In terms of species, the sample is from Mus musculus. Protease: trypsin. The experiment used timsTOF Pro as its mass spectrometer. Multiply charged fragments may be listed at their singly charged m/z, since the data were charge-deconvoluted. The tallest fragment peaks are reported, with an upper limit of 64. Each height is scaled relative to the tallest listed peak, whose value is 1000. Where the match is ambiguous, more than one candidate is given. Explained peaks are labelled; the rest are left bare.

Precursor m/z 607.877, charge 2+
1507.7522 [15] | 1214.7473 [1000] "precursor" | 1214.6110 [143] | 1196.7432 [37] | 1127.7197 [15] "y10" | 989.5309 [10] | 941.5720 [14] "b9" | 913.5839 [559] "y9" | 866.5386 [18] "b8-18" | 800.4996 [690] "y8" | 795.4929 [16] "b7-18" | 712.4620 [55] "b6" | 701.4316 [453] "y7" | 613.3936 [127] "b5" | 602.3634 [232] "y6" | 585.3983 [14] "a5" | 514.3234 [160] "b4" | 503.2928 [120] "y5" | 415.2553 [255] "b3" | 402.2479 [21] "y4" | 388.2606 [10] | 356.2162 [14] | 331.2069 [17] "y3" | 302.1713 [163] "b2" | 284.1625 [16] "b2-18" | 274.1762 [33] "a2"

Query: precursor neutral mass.
1213.739 Da, found by subtracting 1.00728 from the m/z and multiplying the difference by 2.

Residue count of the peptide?
Residue count: 11.

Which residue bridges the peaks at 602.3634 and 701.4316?
The match is valine (V): gap 99.0682, residue mass 99.0684.

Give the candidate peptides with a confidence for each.
1) SK[hydroxyisobutyryl]IVVVTAGVR (confidence 0.90)

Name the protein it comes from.
L-lactate dehydrogenase B chain (Ldhb, P16125), residues 90 to 100.

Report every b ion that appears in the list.
b2, b3, b4, b5, b6 and b9.